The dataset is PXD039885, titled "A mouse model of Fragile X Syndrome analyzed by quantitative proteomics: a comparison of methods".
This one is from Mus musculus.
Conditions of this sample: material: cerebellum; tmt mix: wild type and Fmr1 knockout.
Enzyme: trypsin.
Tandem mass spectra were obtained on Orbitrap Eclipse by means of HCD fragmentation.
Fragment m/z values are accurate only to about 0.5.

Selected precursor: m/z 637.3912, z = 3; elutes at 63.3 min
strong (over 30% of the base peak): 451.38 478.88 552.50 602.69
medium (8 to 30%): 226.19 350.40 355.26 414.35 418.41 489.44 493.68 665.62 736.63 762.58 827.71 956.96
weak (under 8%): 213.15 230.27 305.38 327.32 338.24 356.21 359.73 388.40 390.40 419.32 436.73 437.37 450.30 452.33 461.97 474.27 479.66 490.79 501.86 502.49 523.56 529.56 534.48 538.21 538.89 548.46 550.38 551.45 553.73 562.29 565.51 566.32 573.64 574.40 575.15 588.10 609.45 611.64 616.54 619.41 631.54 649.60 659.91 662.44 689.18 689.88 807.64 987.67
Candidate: [+304.2071]-IALPQEFAALTK[+304.2071]
Assignment confidence: 99%
Close rivals: none close
Molecular formula: C77[13C]14H150N16[15N]4O23
Calculated monoisotopic mass: 1909.1534 Da
Matched intensity: 57%
Backbone bonds with an ion: 11 of 11
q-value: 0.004
Protein: Liprin-alpha-3 (Ppfia3, P60469)
Residues: 76-87
Organism: Mus musculus
Neutral mass: 1909.152 Da
Cleavage: one end was not made by the enzyme
Residues the ladder does not order: none
Marked peaks: 451.38 y(1), 226.19 y(1)^2+, 552.50 y(2), 665.62 y(3), 736.63 y(4), 807.64 y(5), 418.41 b(1), 489.44 b(2), 602.69 b(3), 350.40 b(4)^2+, 827.71 b(5), 414.35 b(5)^2+, 478.88 b(6)^2+, 534.48 y(2)-H2O, 390.40 a(1), 452.33 y(1) M+1